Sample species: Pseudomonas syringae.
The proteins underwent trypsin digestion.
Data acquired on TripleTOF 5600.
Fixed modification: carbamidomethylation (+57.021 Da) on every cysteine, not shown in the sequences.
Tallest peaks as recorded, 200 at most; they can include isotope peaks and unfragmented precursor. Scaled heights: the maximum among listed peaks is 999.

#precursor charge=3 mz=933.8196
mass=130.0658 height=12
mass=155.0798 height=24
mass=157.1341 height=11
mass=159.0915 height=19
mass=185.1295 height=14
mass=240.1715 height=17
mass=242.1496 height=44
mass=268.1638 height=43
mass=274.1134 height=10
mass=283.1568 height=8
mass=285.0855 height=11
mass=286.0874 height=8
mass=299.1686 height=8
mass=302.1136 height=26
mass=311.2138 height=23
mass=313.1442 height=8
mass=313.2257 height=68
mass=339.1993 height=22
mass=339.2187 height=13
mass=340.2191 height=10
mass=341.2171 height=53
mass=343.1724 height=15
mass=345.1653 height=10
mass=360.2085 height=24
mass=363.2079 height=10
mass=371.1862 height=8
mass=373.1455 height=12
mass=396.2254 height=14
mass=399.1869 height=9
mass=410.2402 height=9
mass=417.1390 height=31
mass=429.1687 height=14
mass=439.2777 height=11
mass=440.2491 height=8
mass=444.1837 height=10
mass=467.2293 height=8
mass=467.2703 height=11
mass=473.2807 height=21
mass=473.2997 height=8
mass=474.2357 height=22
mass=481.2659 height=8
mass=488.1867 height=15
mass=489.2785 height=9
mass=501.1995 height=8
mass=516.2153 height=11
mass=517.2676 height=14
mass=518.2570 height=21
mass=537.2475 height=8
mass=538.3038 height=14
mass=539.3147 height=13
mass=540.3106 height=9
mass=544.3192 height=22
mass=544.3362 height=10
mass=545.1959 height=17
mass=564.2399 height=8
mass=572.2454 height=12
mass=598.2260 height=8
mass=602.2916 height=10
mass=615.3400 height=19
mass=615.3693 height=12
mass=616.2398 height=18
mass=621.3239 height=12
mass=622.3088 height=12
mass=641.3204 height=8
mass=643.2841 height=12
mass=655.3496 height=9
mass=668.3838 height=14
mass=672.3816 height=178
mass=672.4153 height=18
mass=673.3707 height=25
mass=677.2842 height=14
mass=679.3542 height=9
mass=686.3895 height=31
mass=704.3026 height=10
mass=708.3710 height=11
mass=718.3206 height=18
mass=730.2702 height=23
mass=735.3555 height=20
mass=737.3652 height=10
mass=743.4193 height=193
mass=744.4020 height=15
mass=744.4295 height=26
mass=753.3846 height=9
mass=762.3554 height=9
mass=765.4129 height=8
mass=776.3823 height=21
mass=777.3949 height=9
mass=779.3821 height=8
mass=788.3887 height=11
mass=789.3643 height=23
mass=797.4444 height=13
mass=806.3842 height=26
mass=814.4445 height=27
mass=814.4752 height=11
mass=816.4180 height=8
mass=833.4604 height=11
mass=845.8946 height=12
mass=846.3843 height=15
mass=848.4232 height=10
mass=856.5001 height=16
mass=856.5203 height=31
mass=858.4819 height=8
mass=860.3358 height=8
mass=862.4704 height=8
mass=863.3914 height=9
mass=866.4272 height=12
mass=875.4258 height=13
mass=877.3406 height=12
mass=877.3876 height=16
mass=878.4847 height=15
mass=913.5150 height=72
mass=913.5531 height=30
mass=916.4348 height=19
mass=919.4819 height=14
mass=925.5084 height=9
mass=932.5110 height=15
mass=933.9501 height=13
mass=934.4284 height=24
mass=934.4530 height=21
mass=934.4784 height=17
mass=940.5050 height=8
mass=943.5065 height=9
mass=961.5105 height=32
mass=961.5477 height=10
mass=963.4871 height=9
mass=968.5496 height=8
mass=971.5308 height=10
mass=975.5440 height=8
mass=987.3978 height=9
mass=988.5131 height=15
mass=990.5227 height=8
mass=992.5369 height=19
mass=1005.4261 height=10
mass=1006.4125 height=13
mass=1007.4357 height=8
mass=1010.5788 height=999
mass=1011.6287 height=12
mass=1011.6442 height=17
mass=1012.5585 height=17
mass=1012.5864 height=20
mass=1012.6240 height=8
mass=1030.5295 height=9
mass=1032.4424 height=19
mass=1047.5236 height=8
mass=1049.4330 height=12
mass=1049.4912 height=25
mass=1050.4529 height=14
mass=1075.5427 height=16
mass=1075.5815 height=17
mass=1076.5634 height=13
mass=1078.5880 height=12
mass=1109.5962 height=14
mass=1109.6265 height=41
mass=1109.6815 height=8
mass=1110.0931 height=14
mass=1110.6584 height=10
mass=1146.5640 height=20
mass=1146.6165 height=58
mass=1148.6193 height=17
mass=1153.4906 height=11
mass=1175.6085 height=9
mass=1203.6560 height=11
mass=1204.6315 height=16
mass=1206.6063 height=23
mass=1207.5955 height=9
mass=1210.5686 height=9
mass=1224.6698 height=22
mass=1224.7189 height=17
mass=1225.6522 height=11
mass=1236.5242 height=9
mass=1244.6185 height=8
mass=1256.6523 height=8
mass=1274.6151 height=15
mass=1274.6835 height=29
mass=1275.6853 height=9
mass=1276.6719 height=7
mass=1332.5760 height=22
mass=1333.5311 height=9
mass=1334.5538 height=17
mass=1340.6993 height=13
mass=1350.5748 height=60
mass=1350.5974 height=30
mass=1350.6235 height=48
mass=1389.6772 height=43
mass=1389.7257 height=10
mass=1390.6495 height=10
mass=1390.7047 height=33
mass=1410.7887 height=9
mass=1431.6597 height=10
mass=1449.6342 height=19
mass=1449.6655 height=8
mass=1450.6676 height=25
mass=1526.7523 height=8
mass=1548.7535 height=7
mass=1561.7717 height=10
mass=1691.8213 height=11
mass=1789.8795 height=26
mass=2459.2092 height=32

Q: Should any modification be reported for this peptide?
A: No reportable modification.

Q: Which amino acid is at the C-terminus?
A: R, that is, arginine.

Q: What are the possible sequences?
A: AIGVPTFQFNAGADWDVPGIAGAAINAR - secure

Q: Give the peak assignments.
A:
internal-PG 155.0798
a2 157.1341
immonium W 159.0915
b2 185.1295
b3 242.1496
internal-PGI 268.1638
internal-AIN 299.1686
internal-DW 302.1136
a4 313.2257
b4 341.2171
y3-NH3 343.1724
internal-PGIAG 396.2254
internal-DWD 417.1390
y4 473.2807
internal-PTFQ 474.2357
internal-FQFN 537.2475
b6 539.3147
y5 544.3192
y6 615.3693
y7-NH3 655.3496
b7-H2O 668.3838
y7 672.3816
b7 686.3895
y8 743.4193
y8 iso1 744.4295
b8 814.4445
y9 856.5001
y10 913.5150
b9-H2O 943.5065
b9 961.5105
y11 1010.5788
b10 1075.5427
y12 1109.6265
b11 1146.6165
y13 1224.6698
b13-H2O 1256.6523
b14 1389.6772
b17 1789.8795
y24 2459.2092

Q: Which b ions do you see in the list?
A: b2, b3, b4, b6, b7, b8, b9, b10, b11, b14 and b17.

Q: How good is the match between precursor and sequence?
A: Theory gives m/z 933.8119; the error is then +8.2 ppm.

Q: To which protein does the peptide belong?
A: TonB-dependent siderophore receptor (YA0595_12435, A0AAW4E032), residues 624 to 651.